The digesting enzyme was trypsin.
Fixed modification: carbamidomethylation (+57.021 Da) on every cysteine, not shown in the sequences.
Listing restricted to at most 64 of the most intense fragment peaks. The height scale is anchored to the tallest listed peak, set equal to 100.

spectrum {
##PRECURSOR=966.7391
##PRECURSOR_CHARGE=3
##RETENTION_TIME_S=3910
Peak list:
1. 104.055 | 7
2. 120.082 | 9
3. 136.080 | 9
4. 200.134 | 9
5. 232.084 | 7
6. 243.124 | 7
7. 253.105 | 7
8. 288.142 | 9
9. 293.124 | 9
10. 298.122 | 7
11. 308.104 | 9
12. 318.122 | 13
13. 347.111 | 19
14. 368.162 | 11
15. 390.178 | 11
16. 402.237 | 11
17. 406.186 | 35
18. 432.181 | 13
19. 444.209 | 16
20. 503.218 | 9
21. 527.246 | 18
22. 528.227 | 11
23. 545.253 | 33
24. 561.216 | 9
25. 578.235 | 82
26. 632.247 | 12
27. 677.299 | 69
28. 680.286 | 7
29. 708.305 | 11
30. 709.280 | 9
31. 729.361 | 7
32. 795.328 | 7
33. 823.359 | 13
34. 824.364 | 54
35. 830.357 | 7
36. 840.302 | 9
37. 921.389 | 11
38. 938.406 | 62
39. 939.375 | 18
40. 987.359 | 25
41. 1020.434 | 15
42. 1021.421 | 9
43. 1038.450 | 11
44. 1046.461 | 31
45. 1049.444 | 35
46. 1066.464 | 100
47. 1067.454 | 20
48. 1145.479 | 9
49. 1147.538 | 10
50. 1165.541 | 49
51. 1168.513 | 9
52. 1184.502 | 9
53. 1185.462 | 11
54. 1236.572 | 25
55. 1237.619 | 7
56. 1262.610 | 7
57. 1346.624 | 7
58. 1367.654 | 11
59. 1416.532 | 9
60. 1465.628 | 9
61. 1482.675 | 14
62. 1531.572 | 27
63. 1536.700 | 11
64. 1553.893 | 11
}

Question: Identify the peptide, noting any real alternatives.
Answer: {"ETSNIYDGSAFCADMAVQNFVGDACR": 0.99}

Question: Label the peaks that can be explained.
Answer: 104.055 M immonium | 120.082 F immonium | 308.104 internal-FC | 318.122 b3 | 390.178 internal-QNF | 406.186 y3 | 432.181 b4 | 503.218 y4-H2O | 527.246 b5-H2O | 528.227 b5-NH3 | 545.253 b5 | 561.216 y5-NH3 | 578.235 y5 | 677.299 y6 | 708.305 b6 | 823.359 b7 | 824.364 y7 | 921.389 y8-NH3 | 938.406 y8 | 1020.434 b10-H2O | 1021.421 b10-NH3 | 1038.450 b10 | 1049.444 y9-NH3 | 1066.464 y9 | 1067.454 y9 isotope | 1147.538 y10-H2O | 1165.541 y10 | 1168.513 b11-NH3 | 1185.462 b11 | 1236.572 y11 | 1367.654 y12 | 1416.532 b13 | 1465.628 y13-NH3 | 1482.675 y13 | 1531.572 b14 | 1536.700 y14-NH3

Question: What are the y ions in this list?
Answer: y3, y5, y6, y7, y8, y9, y10, y11, y12 and y13.